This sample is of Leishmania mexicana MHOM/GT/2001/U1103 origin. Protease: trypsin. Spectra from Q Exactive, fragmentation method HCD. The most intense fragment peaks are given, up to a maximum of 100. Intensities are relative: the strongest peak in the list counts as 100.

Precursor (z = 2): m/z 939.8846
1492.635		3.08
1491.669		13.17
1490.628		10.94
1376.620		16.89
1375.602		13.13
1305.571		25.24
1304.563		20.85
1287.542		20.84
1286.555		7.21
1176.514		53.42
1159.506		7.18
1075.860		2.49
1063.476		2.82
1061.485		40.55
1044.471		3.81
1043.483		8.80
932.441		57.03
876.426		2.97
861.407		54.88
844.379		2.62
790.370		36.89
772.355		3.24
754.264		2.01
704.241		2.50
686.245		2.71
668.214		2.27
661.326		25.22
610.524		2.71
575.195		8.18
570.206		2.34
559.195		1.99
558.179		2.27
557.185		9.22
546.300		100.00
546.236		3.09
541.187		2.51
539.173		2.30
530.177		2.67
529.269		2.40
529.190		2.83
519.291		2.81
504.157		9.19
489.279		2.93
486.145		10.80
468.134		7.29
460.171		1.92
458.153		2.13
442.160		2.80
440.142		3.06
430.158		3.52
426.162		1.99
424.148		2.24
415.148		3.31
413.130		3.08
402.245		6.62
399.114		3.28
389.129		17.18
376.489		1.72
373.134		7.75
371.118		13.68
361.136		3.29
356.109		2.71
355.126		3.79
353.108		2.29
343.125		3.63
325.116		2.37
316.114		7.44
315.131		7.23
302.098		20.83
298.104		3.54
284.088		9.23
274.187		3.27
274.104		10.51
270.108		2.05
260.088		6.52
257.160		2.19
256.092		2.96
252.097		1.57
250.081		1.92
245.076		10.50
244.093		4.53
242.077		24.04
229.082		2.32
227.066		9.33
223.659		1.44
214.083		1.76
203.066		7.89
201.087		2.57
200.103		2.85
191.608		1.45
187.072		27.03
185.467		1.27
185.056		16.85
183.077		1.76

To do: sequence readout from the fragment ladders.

The precursor is at m/z 939.8846, its charge is 2+, and its neutral mass is 1877.755 Da.

y-ion series, C-terminus onward, starting at 19.018 (water plus a proton):
y2 274.187: +255.169 = a gap that could be R + V
y3 402.245: +128.058 = Q
y4 489.279: +87.034 = S
y5 546.300: +57.021 = G
y6 661.326: +115.026 = D
y7 790.370: +129.044 = E
y8 861.407: +71.037 = A
y9 932.441: +71.034 = A
y10 1061.485: +129.044 = E
y11 1176.514: +115.029 = D
y12 1304.563: +128.049 = Q
y13 1375.602: +71.039 = A
y14 1490.628: +115.026 = D
The whole peptide (MH+) lies 388.13 above the last y ion, matching an open gap

b series, read from the N-terminus, beginning at a proton (1.007):
b2 203.066: +202.059 = a gap that could be A + M, or D + S
b3 260.088: +57.022 = G
b4 389.129: +129.041 = E
b5 504.157: +115.028 = D
b6 575.195: +71.038 = A

That gives [202.059]GEDAQDEAAEDGSQ[255.169]; these steps do not settle the rest.

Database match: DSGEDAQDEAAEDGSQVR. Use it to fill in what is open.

DS weighs 202.059, for the gap of 202.059.
VR weighs 255.170, for the gap of 255.169.
Total: 1877.751 Da calculated, 1877.755 Da from the precursor.

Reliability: 0.99
Peak labels: 546.300 (y5) | 932.441 (y9) | 861.407 (y8) | 1176.514 (y11) | 1061.485 (y10) | 790.370 (y7) | 187.072 (int(GE)) | 1305.571 (y12 iso1) | 661.326 (y6) | 242.077 (b3-H2O) | 1304.563 (y12) | 1287.542 (y12-NH3) | 302.098 (int(GED)) | 389.129 (b4) | 185.056 (b2-H2O) | 371.118 (b4-H2O) | 1375.602 (y13) | 1490.628 (y14) | 486.145 (b5-H2O) | 274.104 (int(SGE)) | 245.076 (int(ED)) | 227.066 (int(ED-H2O)) | 284.088 (int(GED-H2O)) | 557.185 (b6-H2O) | 504.157 (b5) | 1043.483 (y10-H2O) | 575.195 (b6) | 203.066 (b2) | 373.134 (int(QDE)) | 316.114 (int(EDA)) | 315.131 (int(DAQ)) | 1286.555 (y12-H2O) | 402.245 (y3) | 260.088 (b3) | 244.093 (int(QD)) | 1044.471 (y10-NH3) | 355.126 (int(QDE-H2O)) | 298.104 (int(EDA-H2O)) | 430.158 (int(DAQD)) | 361.136 (a4) | 274.187 (y2) | 772.355 (y7-H2O) | 256.092 (int(SGE-H2O)) | 489.279 (y4) | 200.103 (int(AQ)) | 844.379 (y8-NH3) | 201.087 (int(EA)) | 529.269 (y5-NH3) | 257.160 (y2-NH3) | 183.077 (int(EA-H2O))